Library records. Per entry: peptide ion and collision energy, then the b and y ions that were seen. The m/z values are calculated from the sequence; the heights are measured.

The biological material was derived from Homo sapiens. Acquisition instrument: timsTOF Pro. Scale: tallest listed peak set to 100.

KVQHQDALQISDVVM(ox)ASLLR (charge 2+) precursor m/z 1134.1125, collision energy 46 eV
493.2881=65 (b4)
559.3562=100 (y5)
621.3467=35 (b5)
706.3916=75 (y6)
736.3737=95 (b6)
904.5284=65 (y8)
920.4948=40 (b8)
1019.5554=63 (y9)
1106.5874=16 (y10)

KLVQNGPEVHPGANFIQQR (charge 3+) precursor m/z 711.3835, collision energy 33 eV
303.1775=31 (y2)
341.2547=31 (b3)
431.2361=55 (y3)
469.3133=90 (b4)
515.7751=66 (y9 2+)
544.3202=10 (y4)
551.8038=67 (b10 2+)
584.3045=76 (y10 2+)
633.8387=100 (y11 2+)
640.3777=55 (b6)
691.3886=55 (y5)
832.4186=71 (y15 2+)
866.4730=51 (b8)
876.4686=40 (y7)
933.4901=10 (y8)
965.5414=38 (b9)
1002.5241=74 (y18 2+)
1030.5428=36 (y9)

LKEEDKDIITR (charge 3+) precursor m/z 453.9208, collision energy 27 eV
276.1666=59 (y2)
371.2289=21 (b3)
373.2320=59 (y6 2+)
389.2507=39 (y3)
430.7455=23 (y7 2+)
486.2558=27 (b8 2+)
495.2667=32 (y8 2+)
502.3347=79 (y4)
559.7880=22 (y9 2+)
615.2985=38 (b5)
617.3617=100 (y5)
623.8355=97 (y10 2+)
743.3934=40 (b6)
745.4567=38 (y6)
860.4836=30 (y7)
971.5044=30 (b8)
989.5262=25 (y8)
1118.5688=17 (y9)

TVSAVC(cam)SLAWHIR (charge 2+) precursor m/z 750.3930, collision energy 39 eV
201.1234=51 (b2)
288.1554=86 (b3)
288.2030=97 (y2)
359.1925=45 (b4)
425.2619=65 (y3)
458.2609=62 (b5)
611.3412=100 (y4)
618.2916=48 (b6)
682.3784=82 (y5)
705.3236=36 (b7)
795.4624=65 (y6)
882.4944=85 (y7)
1042.5251=64 (y8)
1141.5935=35 (y9)
1212.6306=19 (y10)
1299.6626=56 (y11)

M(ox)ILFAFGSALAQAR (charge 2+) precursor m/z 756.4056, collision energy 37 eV
246.1561=66 (y2)
261.1267=65 (b2)
374.2108=100 (b3)
374.2146=84 (y3)
445.2518=81 (y4)
521.2792=46 (b4)
558.3358=33 (y5)
592.3163=49 (b5)
629.3729=10 (y6)
716.4050=54 (y7)
739.3848=53 (b6)
773.4265=54 (y8)
883.4382=40 (b8)
920.4948=79 (y9)
991.5320=69 (y10)
1138.5966=11 (b11)
1138.6003=46 (y11)
1251.6844=29 (y12)

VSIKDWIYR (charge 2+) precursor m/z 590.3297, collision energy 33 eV
338.1823=18 (y2)
451.2664=23 (y3)
543.3137=17 (b5)
637.3456=40 (y4)
752.3726=100 (y5)
880.4676=44 (y6)
993.5516=21 (y7)
1080.5836=11 (y8)

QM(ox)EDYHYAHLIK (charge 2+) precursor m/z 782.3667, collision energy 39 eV
260.1969=80 (y2)
276.1013=97 (b2)
373.2809=82 (y3)
510.3398=46 (y4)
520.1708=58 (b4)
581.3770=88 (y5)
683.2341=69 (b5)
744.4403=25 (y6)
820.2930=70 (b6)
881.4992=29 (y7)
983.3564=40 (b7)
1044.5625=70 (y8)
1054.3934=100 (b8)
1159.5895=39 (y9)
1191.4524=49 (b9)
1288.6321=31 (y10)
1304.5365=11 (b10)

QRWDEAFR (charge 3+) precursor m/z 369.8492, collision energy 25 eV
285.1670=47 (b2)
322.1874=74 (y2)
393.2245=50 (y3)
471.2463=41 (b3)
490.2408=59 (y7 2+)
522.2671=30 (y4)
586.2732=61 (b4)
637.2940=100 (y5)
715.3158=38 (b5)
823.3734=11 (y6)

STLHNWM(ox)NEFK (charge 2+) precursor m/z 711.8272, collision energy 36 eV
294.1812=64 (y2)
423.2238=68 (y3)
439.2299=49 (b4)
537.2667=100 (y4)
553.2729=10 (b5)
739.3522=56 (b6)
870.3815=54 (y6)
886.3876=49 (b7)
984.4244=54 (y7)
1000.4305=100 (b8)
1121.4833=74 (y8)
1129.4731=86 (b9)
1276.5415=36 (b10)

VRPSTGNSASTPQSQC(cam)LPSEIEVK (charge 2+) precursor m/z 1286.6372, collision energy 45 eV
488.3079=32 (y4)
801.4352=70 (y7)
1058.5225=78 (b11)
1283.6339=100 (b13)
1289.6406=62 (y11)

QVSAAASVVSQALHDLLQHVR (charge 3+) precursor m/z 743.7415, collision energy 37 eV
228.1343=100 (b2)
274.1874=25 (y2)
315.1663=5 (b3)
383.2401=30 (y6 2+)
386.2034=37 (b4)
411.2463=24 (y3)
457.2405=31 (b5)
509.2831=76 (y8 2+)
528.2776=21 (b6)
539.3049=73 (y4)
565.8251=29 (y9 2+)
601.3436=20 (y10 2+)
615.3097=23 (b7)
652.3889=25 (y5)
665.3729=22 (y11 2+)
675.3622=29 (b14 2+)
708.8890=21 (y12 2+)
714.3781=32 (b8)
758.4232=67 (y13 2+)
765.4730=13 (y6)
789.4177=10 (b16 2+)
807.9573=38 (y14 2+)
813.4465=11 (b9)
851.4734=47 (y15 2+)
880.4999=41 (y7)
886.9919=39 (y16 2+)
922.5105=37 (y17 2+)
958.0291=25 (y18 2+)
978.5185=32 (b19 2+)
1001.5450=34 (y19 2+)
1017.5588=35 (y8)
1028.5371=12 (b11)
1051.0792=11 (y20 2+)
1130.6429=9 (y9)
1201.6801=27 (y10)

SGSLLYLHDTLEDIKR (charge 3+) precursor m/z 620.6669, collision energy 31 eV
232.0928=20 (b3)
303.2139=25 (y2)
330.6874=42 (y5 2+)
345.1768=53 (b4)
416.2980=39 (y3)
436.2372=14 (b8 2+)
458.2609=21 (b5)
531.3250=35 (y4)
544.2745=40 (b10 2+)
563.7962=60 (y9 2+)
620.3383=69 (y10 2+)
621.3243=13 (b6)
660.3675=57 (y5)
701.8699=100 (y11 2+)
758.4119=61 (y12 2+)
773.4516=37 (y6)
814.9540=80 (y13 2+)
858.4700=12 (y14 2+)
871.4672=22 (b8)
874.4993=11 (y7)
886.9807=57 (y15 2+)
986.4942=18 (b9)
989.5262=26 (y8)
1087.5419=20 (b10)
1126.5851=5 (y9)
1239.6692=19 (y10)